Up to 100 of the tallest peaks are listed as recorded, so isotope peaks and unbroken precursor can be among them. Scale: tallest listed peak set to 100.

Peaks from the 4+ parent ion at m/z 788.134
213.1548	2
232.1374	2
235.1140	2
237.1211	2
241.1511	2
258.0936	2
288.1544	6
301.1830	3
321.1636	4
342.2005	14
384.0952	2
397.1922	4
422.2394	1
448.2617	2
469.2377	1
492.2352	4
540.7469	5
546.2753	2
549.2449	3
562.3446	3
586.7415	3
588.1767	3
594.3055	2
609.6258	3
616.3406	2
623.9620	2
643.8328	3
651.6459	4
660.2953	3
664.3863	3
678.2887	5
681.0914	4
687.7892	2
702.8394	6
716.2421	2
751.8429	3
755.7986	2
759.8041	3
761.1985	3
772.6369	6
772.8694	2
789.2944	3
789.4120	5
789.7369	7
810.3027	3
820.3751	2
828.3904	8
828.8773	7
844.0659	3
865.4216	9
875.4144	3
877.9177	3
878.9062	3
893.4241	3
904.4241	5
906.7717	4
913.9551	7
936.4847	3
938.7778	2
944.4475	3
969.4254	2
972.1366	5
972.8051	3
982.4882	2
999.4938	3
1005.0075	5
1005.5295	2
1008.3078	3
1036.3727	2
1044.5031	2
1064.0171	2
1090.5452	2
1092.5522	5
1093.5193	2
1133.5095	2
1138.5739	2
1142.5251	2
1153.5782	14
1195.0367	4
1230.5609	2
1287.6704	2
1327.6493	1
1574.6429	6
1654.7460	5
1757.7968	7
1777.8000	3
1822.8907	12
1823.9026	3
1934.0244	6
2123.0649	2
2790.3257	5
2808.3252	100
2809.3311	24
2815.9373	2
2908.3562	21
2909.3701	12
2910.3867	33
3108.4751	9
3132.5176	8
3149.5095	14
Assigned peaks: y3 +GPK 301.1830; y4 +F 448.2617; y10 1153.5782; y15 1822.8907; y18 +DGK 2123.0649; y21++ +AEH 1230.5609; y24+++ +GGH 904.4241; y25 +P 2808.3252; y25++++ 702.8394; b2 +[Delta:H(2)C(2)]-TL 241.1511; b3 +T 342.2005; b11 1142.5251; b13 +GK 1327.6493; y25-H2O 2790.3257; prec 3149.5095; internal-PGGHAE 549.2449; y15 M+1 1823.9026; y25 M+1 2809.3311
Proposed peptide: [Delta:H(2)C(2)]-TLTPGGHAEHDGKPFC[Carbamidomethyl]HKPC[Carbamidomethyl]YATLFGPK 0.35
Measured neutral mass: 3148.507 Da

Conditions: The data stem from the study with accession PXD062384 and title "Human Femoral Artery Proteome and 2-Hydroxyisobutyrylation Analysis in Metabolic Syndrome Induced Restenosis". Biological source: Homo sapiens. Protease: trypsin. Measurements were performed with timsTOF Pro as the instrument. Fragment m/z values are singly charged equivalents where a charge could be assigned, and as recorded otherwise.